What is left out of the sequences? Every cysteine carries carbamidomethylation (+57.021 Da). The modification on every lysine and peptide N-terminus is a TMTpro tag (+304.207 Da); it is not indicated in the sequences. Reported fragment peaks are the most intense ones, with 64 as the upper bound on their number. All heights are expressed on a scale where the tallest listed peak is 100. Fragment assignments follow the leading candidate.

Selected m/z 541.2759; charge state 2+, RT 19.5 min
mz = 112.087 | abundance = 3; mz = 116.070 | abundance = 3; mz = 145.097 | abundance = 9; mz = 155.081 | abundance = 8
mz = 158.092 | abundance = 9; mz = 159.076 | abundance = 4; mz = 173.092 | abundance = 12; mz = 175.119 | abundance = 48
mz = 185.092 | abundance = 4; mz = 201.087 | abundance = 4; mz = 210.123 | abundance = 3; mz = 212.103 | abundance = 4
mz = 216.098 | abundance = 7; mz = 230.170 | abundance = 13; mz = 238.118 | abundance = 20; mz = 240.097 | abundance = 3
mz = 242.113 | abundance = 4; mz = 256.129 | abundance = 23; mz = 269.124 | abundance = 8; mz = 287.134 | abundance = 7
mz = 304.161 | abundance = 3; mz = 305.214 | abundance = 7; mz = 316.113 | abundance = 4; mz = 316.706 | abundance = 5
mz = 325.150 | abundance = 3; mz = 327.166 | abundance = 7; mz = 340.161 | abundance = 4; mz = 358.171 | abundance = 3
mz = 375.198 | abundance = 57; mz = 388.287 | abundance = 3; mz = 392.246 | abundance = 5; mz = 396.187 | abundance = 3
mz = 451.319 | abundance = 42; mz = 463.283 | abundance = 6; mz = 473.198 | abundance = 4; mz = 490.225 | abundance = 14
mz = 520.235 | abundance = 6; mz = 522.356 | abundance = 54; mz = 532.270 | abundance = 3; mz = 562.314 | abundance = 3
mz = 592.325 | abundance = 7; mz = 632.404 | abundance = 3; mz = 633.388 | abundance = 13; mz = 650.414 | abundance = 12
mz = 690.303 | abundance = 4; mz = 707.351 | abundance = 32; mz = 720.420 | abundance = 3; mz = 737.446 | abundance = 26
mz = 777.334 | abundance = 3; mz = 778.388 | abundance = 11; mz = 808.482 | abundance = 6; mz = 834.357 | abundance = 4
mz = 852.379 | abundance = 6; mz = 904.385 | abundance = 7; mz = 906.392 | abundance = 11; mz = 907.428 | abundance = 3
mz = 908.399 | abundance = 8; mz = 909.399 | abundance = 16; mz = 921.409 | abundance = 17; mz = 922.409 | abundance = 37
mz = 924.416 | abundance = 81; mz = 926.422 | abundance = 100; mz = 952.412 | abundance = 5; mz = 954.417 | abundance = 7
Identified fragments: 175.119 [y1] | 304.161 [y2] | 375.198 [y3] | 490.225 [y4] | 690.303 [y6] | 392.246 [b1] | 463.283 [b2] | 592.325 [b3] | 707.351 [b4] | 778.388 [b5] | 907.428 [b6] | 158.092 [y1-NH3] | 287.134 [y2-NH3] | 358.171 [y3-NH3] | 473.198 [y4-NH3] | 532.270 [precursor-H2O 2+] | 316.113 [AED internal] | 112.087 [immonium R-NH3] | 305.214 [intact tag]
Possible sequences:
#1 SAEDAER 99%
Modifications: only the fixed ones; Theoretical neutral mass: 1080.5372 Da; Mass error: +0.0 ppm; Intensity explained: 27%; Bonds covered: 6 of 6

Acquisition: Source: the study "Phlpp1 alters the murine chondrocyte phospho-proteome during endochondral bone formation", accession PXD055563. This sample is of Mus musculus origin. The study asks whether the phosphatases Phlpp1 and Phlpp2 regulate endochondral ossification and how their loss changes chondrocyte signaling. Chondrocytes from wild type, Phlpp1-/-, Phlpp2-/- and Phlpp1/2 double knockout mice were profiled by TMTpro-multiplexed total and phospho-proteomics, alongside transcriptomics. Sample details: material: chondrocytes; extract: total protein (unenriched); fraction: 03. Protease: trypsin. Measurements were performed with Orbitrap Fusion Lumos as the instrument.